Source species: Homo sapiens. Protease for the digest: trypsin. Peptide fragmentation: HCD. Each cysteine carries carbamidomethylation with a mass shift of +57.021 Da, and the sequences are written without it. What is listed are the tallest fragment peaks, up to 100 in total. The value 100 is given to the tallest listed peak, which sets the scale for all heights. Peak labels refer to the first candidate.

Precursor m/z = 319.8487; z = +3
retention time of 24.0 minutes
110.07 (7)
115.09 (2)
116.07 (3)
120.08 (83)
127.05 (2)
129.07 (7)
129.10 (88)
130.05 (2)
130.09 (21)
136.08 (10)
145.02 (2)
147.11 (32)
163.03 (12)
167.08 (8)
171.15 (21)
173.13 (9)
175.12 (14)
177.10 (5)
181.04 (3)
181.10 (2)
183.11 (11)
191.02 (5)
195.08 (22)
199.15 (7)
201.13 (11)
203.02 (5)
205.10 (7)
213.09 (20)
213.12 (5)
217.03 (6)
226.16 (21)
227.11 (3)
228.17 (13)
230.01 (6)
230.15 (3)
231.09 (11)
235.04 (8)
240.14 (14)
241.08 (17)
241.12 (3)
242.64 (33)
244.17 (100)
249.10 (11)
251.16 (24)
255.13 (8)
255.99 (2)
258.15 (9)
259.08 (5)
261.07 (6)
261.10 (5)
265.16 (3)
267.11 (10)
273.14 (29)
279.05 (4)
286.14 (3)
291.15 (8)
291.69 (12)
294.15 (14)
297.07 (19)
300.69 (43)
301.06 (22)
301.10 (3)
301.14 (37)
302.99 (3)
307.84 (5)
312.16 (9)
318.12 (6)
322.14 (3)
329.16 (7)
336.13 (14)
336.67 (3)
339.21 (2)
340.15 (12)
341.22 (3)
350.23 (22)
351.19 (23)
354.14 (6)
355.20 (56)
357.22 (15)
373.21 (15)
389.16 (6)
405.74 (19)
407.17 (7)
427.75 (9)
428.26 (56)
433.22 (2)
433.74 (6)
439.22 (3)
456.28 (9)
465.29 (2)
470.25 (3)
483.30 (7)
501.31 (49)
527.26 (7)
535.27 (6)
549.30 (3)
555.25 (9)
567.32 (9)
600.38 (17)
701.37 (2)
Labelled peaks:
y1: 147.11
y2: 244.17
y3: 373.21
y4: 501.31
y4(2+): 251.16
y5: 600.38
y5(2+): 300.69
y6(2+): 350.23
y1-H2O: 129.10
y1-NH3: 130.09
y2-H2O: 226.16
y3-H2O: 355.20
y4-H2O: 483.30
y4-NH3(2+): 242.64
y5-H2O(2+): 291.69
y6-H2O(2+): 341.22
y7-H2O(2+): 405.74
b2-H2O: 241.08
b3-H2O: 340.15
b4-H2O: 439.22
b5-H2O: 567.32
int VKE-H2O: 339.21
int VKE: 357.22
int EVVK: 456.28
Best candidate: EEVVKEPK 99%
Modifications: none; Monoisotopic mass: 956.5179 Da; Error: +6.7 ppm; Intensity explained: 45%; Protein match: Cell cycle and apoptosis regulator protein 2 (CCAR2, Q8N163); Position in protein: 592-599; Taxon: Homo sapiens; Order not fixed by the main ion series: none